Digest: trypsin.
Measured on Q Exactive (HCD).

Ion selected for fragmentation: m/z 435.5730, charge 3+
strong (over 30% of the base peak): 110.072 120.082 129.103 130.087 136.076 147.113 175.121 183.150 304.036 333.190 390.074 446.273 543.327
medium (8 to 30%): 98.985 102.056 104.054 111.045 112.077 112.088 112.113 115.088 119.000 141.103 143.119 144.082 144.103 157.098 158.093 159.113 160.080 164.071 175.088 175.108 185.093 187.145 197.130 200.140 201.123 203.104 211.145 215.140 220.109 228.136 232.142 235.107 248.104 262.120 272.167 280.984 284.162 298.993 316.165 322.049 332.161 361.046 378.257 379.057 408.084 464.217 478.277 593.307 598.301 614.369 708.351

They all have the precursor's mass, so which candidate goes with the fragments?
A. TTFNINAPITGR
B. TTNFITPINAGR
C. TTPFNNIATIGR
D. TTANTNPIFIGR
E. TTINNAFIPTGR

Answer A: TTFNINAPITGR. b and y ions matched: 10 for A, 4 for B, 4 for C, 3 for D and 6 for E.

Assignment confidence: confident
What each peak is:
imm(R-NH3): 112.088
imm(F): 120.082
y1-NH3: 158.093
a2: 175.108
y1: 175.121
b2-H2O: 185.093
b2: 203.104
y2: 232.142
y5²⁺: 272.167
y3-NH3: 316.165
b3-H2O: 332.161
y3: 333.190
y4: 446.273
b4: 464.217
y9²⁺: 478.277
y5: 543.327
y6: 614.369